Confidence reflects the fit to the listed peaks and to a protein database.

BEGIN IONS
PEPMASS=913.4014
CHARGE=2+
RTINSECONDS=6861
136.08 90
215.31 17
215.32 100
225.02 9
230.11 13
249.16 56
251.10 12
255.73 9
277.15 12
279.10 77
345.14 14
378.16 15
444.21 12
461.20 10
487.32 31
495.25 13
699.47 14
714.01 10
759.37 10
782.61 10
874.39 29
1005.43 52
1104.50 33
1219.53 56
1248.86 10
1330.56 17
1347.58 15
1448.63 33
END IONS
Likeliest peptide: YDVSQEVMDTYNYAK
Posterior probability: 0.99
Modifications: none
Explained intensity: 49%
Backbone bonds with an ion: 6 of 14
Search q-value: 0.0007
Residues the ladder does not order: Y1-D2, S4-E6, D9-Y11, N12-K15
Fragment ions: 136.08 immonium Y, 251.10 a2, 279.10 b2, 345.14 int(SQE), 378.16 b3, 444.21 int(VSQE), 495.25 y4, 874.39 y7, 1005.43 y8, 1104.50 y9, 1448.63 y12

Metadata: Sample conditions: organism: microbial mat metagenome (Epsilon- and Gammaproteobacteria); material: filamentous microbial biofilm; setting: shallow-water marine gas vent, about 3 m depth; extract: total protein, Laemmli buffer and urea, in-gel trypsin digest; method: label-free nanoLC-MS/MS, C18, Q Exactive HF, data-dependent acquisition. Proteolysis was carried out with trypsin.